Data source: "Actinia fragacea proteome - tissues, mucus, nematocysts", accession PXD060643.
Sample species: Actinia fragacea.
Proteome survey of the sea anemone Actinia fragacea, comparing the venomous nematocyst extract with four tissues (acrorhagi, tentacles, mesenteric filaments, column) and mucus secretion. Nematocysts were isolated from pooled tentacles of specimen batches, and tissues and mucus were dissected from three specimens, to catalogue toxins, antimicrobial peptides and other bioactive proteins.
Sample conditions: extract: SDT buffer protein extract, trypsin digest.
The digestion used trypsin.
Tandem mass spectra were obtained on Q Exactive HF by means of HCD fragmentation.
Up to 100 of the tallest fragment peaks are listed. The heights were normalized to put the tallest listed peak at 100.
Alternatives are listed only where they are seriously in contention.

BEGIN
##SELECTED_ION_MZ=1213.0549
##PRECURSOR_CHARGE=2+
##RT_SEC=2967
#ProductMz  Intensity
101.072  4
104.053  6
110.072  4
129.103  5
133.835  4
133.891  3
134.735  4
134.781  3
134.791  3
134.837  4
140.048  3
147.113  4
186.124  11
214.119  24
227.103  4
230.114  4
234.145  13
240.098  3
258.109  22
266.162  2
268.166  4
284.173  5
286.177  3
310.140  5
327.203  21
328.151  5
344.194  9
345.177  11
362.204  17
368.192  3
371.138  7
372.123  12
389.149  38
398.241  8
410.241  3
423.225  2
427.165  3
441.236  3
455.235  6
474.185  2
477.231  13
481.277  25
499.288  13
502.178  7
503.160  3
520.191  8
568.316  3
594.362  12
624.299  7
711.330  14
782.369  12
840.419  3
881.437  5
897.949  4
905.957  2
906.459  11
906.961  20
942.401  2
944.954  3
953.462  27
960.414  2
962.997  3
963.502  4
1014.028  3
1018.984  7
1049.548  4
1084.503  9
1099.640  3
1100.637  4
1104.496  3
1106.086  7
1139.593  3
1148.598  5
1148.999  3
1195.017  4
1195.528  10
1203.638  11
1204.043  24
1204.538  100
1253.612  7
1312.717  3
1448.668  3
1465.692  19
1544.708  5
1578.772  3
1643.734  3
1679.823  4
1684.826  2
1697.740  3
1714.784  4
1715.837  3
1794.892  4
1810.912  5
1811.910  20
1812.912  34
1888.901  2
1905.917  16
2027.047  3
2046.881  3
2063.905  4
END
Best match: QEMMPETLPDRSEVASFDQSK 0.99
Precursor error: +0.6 ppm
Share of listed intensity explained: 57%
Bond coverage: 15 of 20
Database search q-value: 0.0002
From protein: Microtubule-associated protein futsch-like (LOC116298974, A0A6P8ICI1)
Location: 267-287
Residues whose order the peaks leave open: Q1-E2, P5-E6, P9-D10, R11-E13
What each peak is: 101.072 a_1, 104.053 imm M, 129.103 y_1-18, 147.113 y_1, 227.103 int(PE), 230.114 a_2, 234.145 y_2, 240.098 b_2-18, 258.109 b_2, 310.140 int(PET-18), 328.151 int(PET), 344.194 y_3-18, 345.177 y_3-17, 362.204 y_3, 371.138 b_3-18, 372.123 b_3-17, 389.149 b_3, 441.236 int(PETL), 477.231 y_4, 502.178 b_4-18, 503.160 b_4-17, 520.191 b_4, 624.299 y_5, 711.330 y_6, 782.369 y_7, 840.419 y_15(2+), 881.437 y_8, 942.401 b_8-18, 944.954 y_17-17(2+), 953.462 y_17(2+), 960.414 b_8, 1018.984 y_18(2+), 1084.503 y_19(2+), 1204.043 precursor-18(2+), 1204.538 precursor-17(2+), 1253.612 y_11, 1448.668 y_13-17, 1465.692 y_13, 1578.772 y_14, 1643.734 b_14, 1679.823 y_15, 1697.740 b_15-17, 1714.784 b_15, 1888.901 y_17-17, 1905.917 y_17, 2046.881 b_18-17, 2063.905 b_18
Probably mixed in: NVIATIPGSEEPDRYVLIGNHK/2 at m/z 1211.64, with 214.119 b_2, 284.173 y_2, 327.203 b_3, 398.241 b_4, 455.235 y_4, 499.288 b_5, 1099.640 y_9, 1810.912 y_16